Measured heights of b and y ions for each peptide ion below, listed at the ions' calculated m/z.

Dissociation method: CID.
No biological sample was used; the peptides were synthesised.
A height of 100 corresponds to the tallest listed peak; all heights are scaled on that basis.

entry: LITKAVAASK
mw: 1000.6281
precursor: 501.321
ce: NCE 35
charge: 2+
ms2:
  - [888.55, 2, "y9"]
  - [855.53, 8, "b9"]
  - [775.47, 100, "y8"]
  - [768.50, 8, "b8"]
  - [697.46, 4, "b7"]
  - [674.42, 19, "y7"]
  - [626.42, 6, "b6"]
  - [546.32, 49, "y6"]
  - [527.36, 4, "b5"]
  - [475.29, 15, "y5"]
  - [456.32, 5, "b4"]
  - [444.78, 22, "y9²⁺"]
  - [428.27, 1, "b9²⁺"]
  - [388.24, 70, "y8²⁺"]
  - [384.75, 1, "b8²⁺"]
  - [376.22, 10, "y4"]
  - [337.71, 2, "y7²⁺"]
  - [328.22, 8, "b3"]
  - [305.18, 5, "y3"]
  - [234.14, 7, "y2"]
  - [227.18, 15, "b2"]
  - [147.11, 2, "y1"]

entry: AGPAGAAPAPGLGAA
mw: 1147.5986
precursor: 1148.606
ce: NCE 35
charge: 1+
ms2:
  - [1077.57, 7, "y14"]
  - [1059.56, 73, "b14"]
  - [1020.55, 36, "y13"]
  - [988.52, 19, "b13"]
  - [931.50, 55, "b12"]
  - [923.49, 2, "y12"]
  - [852.46, 12, "y11"]
  - [818.42, 5, "b11"]
  - [795.44, 3, "y10"]
  - [761.39, 2, "b10"]
  - [724.40, 39, "y9"]
  - [664.34, 64, "b9"]
  - [653.36, 100, "y8"]
  - [593.30, 7, "b8"]
  - [556.31, 3, "y7"]
  - [496.25, 8, "b7"]
  - [485.27, 58, "y6"]
  - [425.21, 4, "b6"]

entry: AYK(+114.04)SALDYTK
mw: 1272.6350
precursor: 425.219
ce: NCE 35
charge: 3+
ms2:
  - [797.40, 4, "y7"]
  - [748.40, 3, "b6"]
  - [710.37, 5, "y6"]
  - [639.33, 72, "y5"]
  - [635.31, 23, "b5"]
  - [601.81, 9, "y9²⁺"]
  - [564.28, 7, "b4"]
  - [526.25, 86, "y4"]
  - [520.27, 100, "y8²⁺"]
  - [513.75, 2, "b8²⁺"]
  - [477.25, 10, "b3"]
  - [432.22, 1, "b7²⁺"]
  - [411.22, 22, "y3"]
  - [399.21, 8, "y7²⁺"]
  - [374.70, 25, "b6²⁺"]
  - [355.69, 8, "y6²⁺"]
  - [320.17, 37, "y5²⁺"]
  - [318.16, 36, "b5²⁺"]
  - [282.64, 5, "b4²⁺"]
  - [263.63, 8, "y4²⁺"]
  - [248.16, 3, "y2"]
  - [239.13, 8, "b3²⁺"]
  - [235.11, 14, "b2"]
  - [206.12, 1, "y3²⁺"]
  - [147.11, 2, "y1"]

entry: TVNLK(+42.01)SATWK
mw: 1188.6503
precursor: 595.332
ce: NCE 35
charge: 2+
ms2:
  - [1043.55, 11, "b9"]
  - [989.54, 100, "y8"]
  - [875.50, 20, "y7"]
  - [857.47, 6, "b8"]
  - [762.41, 48, "y6"]
  - [756.43, 7, "b7"]
  - [685.39, 6, "b6"]
  - [544.81, 4, "y9²⁺"]
  - [505.28, 12, "y4"]
  - [495.27, 96, "y8²⁺"]
  - [438.25, 2, "y7²⁺"]
  - [434.24, 27, "y3"]
  - [429.24, 2, "b8²⁺"]
  - [428.25, 16, "b4"]
  - [381.71, 1, "y6²⁺"]
  - [343.20, 14, "b6²⁺"]
  - [333.19, 16, "y2"]
  - [315.17, 16, "b3"]
  - [296.66, 2, "y5²⁺"]
  - [201.12, 12, "b2"]

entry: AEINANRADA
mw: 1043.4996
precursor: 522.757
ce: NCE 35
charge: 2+
ms2:
  - [955.46, 1, "b9"]
  - [844.43, 28, "y8"]
  - [840.43, 22, "b8"]
  - [769.40, 11, "b7"]
  - [731.34, 43, "y7"]
  - [617.30, 19, "y6"]
  - [613.29, 3, "b6"]
  - [546.26, 24, "y5"]
  - [499.25, 16, "b5"]
  - [487.24, 4, "y9²⁺"]
  - [478.23, 100, "b9²⁺"]
  - [432.22, 8, "y4"]
  - [428.21, 8, "b4"]
  - [422.72, 53, "y8²⁺"]
  - [420.72, 4, "b8²⁺"]
  - [385.20, 4, "b7²⁺"]
  - [314.17, 12, "b3"]
  - [276.12, 4, "y3"]
  - [205.08, 10, "y2"]
  - [201.09, 21, "b2"]

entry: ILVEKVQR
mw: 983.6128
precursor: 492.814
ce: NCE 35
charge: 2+
ms2:
  - [871.54, 4, "y7"]
  - [810.51, 5, "b7"]
  - [758.45, 89, "y6"]
  - [682.45, 5, "b6"]
  - [659.38, 59, "y5"]
  - [583.38, 3, "b5"]
  - [530.34, 39, "y4"]
  - [455.29, 7, "b4"]
  - [436.27, 61, "y7²⁺"]
  - [402.25, 28, "y3"]
  - [379.73, 100, "y6²⁺"]
  - [341.73, 3, "b6²⁺"]
  - [330.20, 3, "y5²⁺"]
  - [326.24, 7, "b3"]
  - [303.18, 9, "y2"]
  - [265.67, 5, "y4²⁺"]
  - [227.18, 35, "b2"]
  - [175.12, 3, "y1"]

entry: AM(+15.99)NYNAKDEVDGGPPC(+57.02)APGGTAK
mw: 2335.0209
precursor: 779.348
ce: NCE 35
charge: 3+
ms2:
  - [1381.57, 21, "b13"]
  - [1324.55, 3, "b12"]
  - [1267.53, 4, "b11"]
  - [1184.54, 5, "y13"]
  - [1152.50, 4, "b10"]
  - [1095.46, 2, "b22²⁺"]
  - [1069.51, 5, "y12"]
  - [1059.48, 15, "y21²⁺"]
  - [1053.43, 2, "b9"]
  - [1012.49, 3, "y11"]
  - [1002.46, 3, "y20²⁺"]
  - [955.47, 23, "y10"]
  - [920.93, 8, "y19²⁺"]
  - [903.87, 12, "b17²⁺"]
  - [868.36, 3, "b16²⁺"]
  - [863.91, 3, "y18²⁺"]
  - [858.41, 20, "y9"]
  - [828.39, 2, "y17²⁺"]
  - [809.36, 2, "b7"]
  - [764.34, 1, "y16²⁺"]
  - [761.36, 6, "y8"]
  - [739.81, 7, "b14²⁺"]
  - [691.29, 14, "b13²⁺"]
  - [681.27, 3, "b6"]
  - [642.31, 2, "y14²⁺"]
  - [634.27, 6, "b11²⁺"]
  - [610.23, 2, "b5"]
  - [601.33, 6, "y7"]
  - [592.77, 4, "y13²⁺"]
  - [576.75, 2, "b10²⁺"]
  - [535.26, 6, "y12²⁺"]
  - [530.29, 18, "y6"]
  - [527.22, 1, "b9²⁺"]
  - [506.75, 5, "y11²⁺"]
  - [496.19, 2, "b4"]
  - [478.24, 100, "y10²⁺"]
  - [429.71, 5, "y9²⁺"]

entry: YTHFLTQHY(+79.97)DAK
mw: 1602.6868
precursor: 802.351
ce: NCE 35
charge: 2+
ms2:
  - [1457.59, 15, "b11"]
  - [1440.63, 3, "y11"]
  - [1386.55, 87, "b10"]
  - [1339.58, 4, "y10"]
  - [1271.52, 16, "b9"]
  - [1202.52, 59, "y9"]
  - [1055.46, 57, "y8"]
  - [1028.49, 14, "b8"]
  - [942.37, 69, "y7"]
  - [891.44, 16, "b7"]
  - [841.32, 3, "y6"]
  - [763.38, 34, "b6"]
  - [729.30, 75, "b11²⁺"]
  - [720.82, 35, "y11²⁺"]
  - [713.27, 43, "y5"]
  - [693.78, 32, "b10²⁺"]
  - [670.30, 100, "y10²⁺"]
  - [662.33, 45, "b5"]
  - [636.27, 8, "b9²⁺"]
  - [601.77, 18, "y9²⁺"]
  - [576.21, 27, "y4"]
  - [549.25, 23, "b4"]
  - [528.23, 6, "y8²⁺"]
  - [514.75, 5, "b8²⁺"]
  - [446.22, 4, "b7²⁺"]
  - [402.18, 24, "b3"]
  - [382.19, 2, "b6²⁺"]
  - [333.18, 5, "y3"]
  - [265.12, 2, "b2"]

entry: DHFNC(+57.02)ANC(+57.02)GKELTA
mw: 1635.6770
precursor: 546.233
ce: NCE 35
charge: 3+
ms2:
  - [892.42, 7, "y8"]
  - [859.32, 4, "b7"]
  - [778.38, 8, "y7"]
  - [774.32, 100, "b13²⁺"]
  - [761.33, 2, "y13²⁺"]
  - [745.27, 7, "b6"]
  - [723.80, 68, "b12²⁺"]
  - [674.24, 5, "b5"]
  - [667.26, 5, "b11²⁺"]
  - [619.27, 4, "y11²⁺"]
  - [618.35, 13, "y6"]
  - [602.73, 3, "b10²⁺"]
  - [562.25, 1, "y10²⁺"]
  - [561.32, 1, "y5"]
  - [538.69, 1, "b9²⁺"]
  - [514.20, 7, "b4"]
  - [510.18, 39, "b8²⁺"]
  - [482.23, 2, "y9²⁺"]
  - [446.71, 6, "y8²⁺"]
  - [433.23, 1, "y4"]
  - [430.16, 11, "b7²⁺"]
  - [400.16, 1, "b3"]
  - [389.69, 3, "y7²⁺"]
  - [373.14, 10, "b6²⁺"]
  - [337.62, 3, "b5²⁺"]
  - [253.09, 2, "b2"]
  - [191.10, 5, "y2"]